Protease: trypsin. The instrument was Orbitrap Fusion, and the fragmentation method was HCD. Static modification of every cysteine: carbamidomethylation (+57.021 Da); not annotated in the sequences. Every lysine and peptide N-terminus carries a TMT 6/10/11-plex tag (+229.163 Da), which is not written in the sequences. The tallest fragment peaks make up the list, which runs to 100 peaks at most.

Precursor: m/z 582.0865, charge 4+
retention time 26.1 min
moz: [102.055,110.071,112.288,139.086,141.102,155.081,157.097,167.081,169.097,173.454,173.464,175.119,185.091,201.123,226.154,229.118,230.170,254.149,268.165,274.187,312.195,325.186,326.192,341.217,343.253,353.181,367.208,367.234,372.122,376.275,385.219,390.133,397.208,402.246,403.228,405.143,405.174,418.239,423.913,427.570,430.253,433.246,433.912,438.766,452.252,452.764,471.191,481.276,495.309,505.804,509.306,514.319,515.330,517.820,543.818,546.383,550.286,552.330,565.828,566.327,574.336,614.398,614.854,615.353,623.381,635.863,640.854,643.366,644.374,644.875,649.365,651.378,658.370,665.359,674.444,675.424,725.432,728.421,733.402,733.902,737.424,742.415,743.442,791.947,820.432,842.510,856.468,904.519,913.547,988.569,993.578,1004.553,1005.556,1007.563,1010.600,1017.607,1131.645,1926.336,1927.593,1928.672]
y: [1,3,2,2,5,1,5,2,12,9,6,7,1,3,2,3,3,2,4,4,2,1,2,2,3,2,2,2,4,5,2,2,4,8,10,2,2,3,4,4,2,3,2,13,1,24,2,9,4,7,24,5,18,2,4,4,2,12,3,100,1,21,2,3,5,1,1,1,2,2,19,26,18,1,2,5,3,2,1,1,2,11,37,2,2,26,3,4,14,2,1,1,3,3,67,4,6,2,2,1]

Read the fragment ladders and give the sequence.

In neutral form, the 4+ precursor at m/z 582.0865 has a mass of 2324.317 Da.

y ladder, read from the C-terminal end, beginning with water plus a proton (19.018):
y1 175.119: +156.101 = R
y2 274.187: +99.068 = V
y3 402.246: +128.059 = Q
y4 515.330: +113.084 = L/I
y5 614.398: +99.068 = V
y6 743.442: +129.044 = E
y7 842.510: +99.068 = V
y8 913.547: +71.037 = A
y9 1010.600: +97.053 = P
Spacing between the final y ion and MH+: 1314.72 = a stretch that the mass alone does not identify

b fragments, read from the N-terminus, starting with one proton (1.007):
b1 343.253: +342.246 = L/I with the terminal +229.16
b3 514.319: +171.066 = a gap that may be G + N (this step gives no order)
b4 651.378: +137.059 = H
b? 904.519: +253.141 = a gap that may be P + R (this step gives no order)
b? 1017.607: +113.088 = L/I
b? 1131.645: +114.038 = N

b 1131.645 plus y 1010.600 differs from the neutral mass plus two protons by 184.09 = a gap that may be P + S (this step gives no order)

That gives L{171.066}H{253.141}LN{184.09}PAVEVLQVR; these steps do not settle the rest. Leu and Ile weigh the same, so both are written L.

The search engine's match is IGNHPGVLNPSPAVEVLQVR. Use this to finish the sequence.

Gap 171.066 -> GN (171.064)
Gap 253.141 -> PGV (253.143)
Gap 184.09 -> PS (184.085)
Total: 2324.317 Da calculated, 2324.317 Da from the precursor.

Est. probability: 99%
Ion assignments: b_9^2+ (566.327), y_9 (1010.600), y_6 (743.442), b_4 (651.378), y_7 (842.510), b_7^2+ (452.764), b_8^2+ (509.306), y_5 (614.398), b_11-H2O^2+ (649.365), b_11^2+ (658.370), y_4 (515.330), y_8 (913.547), int. PA (169.097), b_13^2+ (742.415), b_6^2+ (403.228), int. PGVLN (481.276), y_3 (402.246), y_1 (175.119), y_9^2+ (505.804), b_9 (1131.645), int. PA-CO (141.102), a_4 (623.381), b_3 (514.319), int. GV (157.097), int. PAVE (397.208), b_7 (904.519), y_2 (274.187), int. PAV (268.165), b_8 (1017.607), int. VE-CO (201.123), tag ion (230.170), int. VE (229.118), b_10^2+ 13C (615.353), immonium H (110.071), y_6-H2O (725.432), b_15^2+ (856.468), b_1 (343.253), int. PGV (254.149), b_10^2+ (614.854), int. PGVL (367.234), int. PS-H2O (167.081), b_4^2+ (326.192), b_14^2+ (791.947), y_3-NH3 (385.219), int. VLQ (341.217), int. PSPA (353.181), b_13-NH3^2+ (733.902), immonium E (102.055), int. LNP (325.186), int. PS (185.091), b_13-H2O^2+ (733.402), int. PG (155.081), y_9-NH3 (993.578), int. PSPAV (452.252)